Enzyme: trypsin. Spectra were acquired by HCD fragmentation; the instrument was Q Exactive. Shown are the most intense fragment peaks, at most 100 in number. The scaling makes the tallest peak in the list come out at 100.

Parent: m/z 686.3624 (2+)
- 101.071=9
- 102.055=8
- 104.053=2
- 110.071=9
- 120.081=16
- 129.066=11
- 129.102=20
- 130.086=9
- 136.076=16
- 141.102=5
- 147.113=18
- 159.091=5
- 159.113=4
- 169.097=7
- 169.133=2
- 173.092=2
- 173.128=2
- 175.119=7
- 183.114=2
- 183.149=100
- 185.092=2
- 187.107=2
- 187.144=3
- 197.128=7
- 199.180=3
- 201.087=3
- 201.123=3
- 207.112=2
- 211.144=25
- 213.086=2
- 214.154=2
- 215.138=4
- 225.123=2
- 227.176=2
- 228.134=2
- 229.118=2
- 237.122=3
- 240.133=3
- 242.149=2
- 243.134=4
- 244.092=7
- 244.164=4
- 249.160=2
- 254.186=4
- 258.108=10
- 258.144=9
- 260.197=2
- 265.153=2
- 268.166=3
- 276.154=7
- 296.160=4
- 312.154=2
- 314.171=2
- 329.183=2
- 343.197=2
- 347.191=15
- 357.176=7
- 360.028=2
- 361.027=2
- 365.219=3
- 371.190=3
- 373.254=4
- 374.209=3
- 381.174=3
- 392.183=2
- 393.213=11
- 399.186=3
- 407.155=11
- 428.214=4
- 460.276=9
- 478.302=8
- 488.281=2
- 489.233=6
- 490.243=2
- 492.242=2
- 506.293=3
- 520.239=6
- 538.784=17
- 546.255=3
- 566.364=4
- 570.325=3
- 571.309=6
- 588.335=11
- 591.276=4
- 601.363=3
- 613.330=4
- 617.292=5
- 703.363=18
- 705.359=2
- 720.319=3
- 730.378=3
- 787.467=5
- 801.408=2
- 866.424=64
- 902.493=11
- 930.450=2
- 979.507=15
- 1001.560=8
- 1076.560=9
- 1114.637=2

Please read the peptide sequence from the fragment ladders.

For the precursor at m/z 686.3624 in charge state 2+, the neutral mass is 1370.710 Da.

For the y series, read from the C-terminus and start from water plus a proton (19.018):
y1 147.113: +128.095 = K
y2 276.154: +129.041 = E
y3 347.191: +71.037 = A
y4 460.276: +113.085 = L/I
y5 588.335: +128.059 = Q
y6 703.363: +115.028 = D
y7 866.424: +163.061 = Y
y8 979.507: +113.083 = L/I
y9 1076.560: +97.053 = P
From: last y ion; to: whole peptide (MH+); difference: 295.16 = an open gap

Take a proton (1.007) as the start and read the b series from the N-terminus:
b(n) 225.123: +224.116 = an open gap
b(n) 296.160: +71.037 = A
b(n) 393.213: +97.053 = P
b(n) 506.293: +113.080 = L/I

These steps get as far as [gap 224.116]APLYDQLAEK, leaving the gaps open. Leu and Ile weigh the same, so both are written L.

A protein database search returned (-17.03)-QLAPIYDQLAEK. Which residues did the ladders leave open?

224.116 Da is (-17.03)-QL, whose residues add up to 224.116.
Its calculated mass is 1370.708 Da, and the precursor gives 1370.710.

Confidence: secure, 99%
Fragment matches:
101.071 → immonium Q
102.055 → immonium E
129.102 → y1-H2O
130.086 → y1-NH3
136.076 → immonium Y
147.113 → y1
197.128 → a2
207.112 → b2-H2O
225.123 → b2
258.144 → y2-H2O
268.166 → a3
276.154 → y2
296.160 → b3
314.171 → internal LAE
329.183 → y3-H2O
347.191 → y3
357.176 → internal DQL
365.219 → a4
374.209 → internal PIY
392.183 → internal IYD
393.213 → b4
407.155 → internal YDQ
428.214 → internal DQLA
460.276 → y4
478.302 → a5
488.281 → b5-H2O
489.233 → internal PIYD
506.293 → b5
520.239 → internal IYDQ
538.784 → y9^2
570.325 → y5-H2O
571.309 → y5-NH3
588.335 → y5
617.292 → internal PIYDQ
703.363 → y6
730.378 → internal PIYDQL
866.424 → y7
979.507 → y8
1076.560 → y9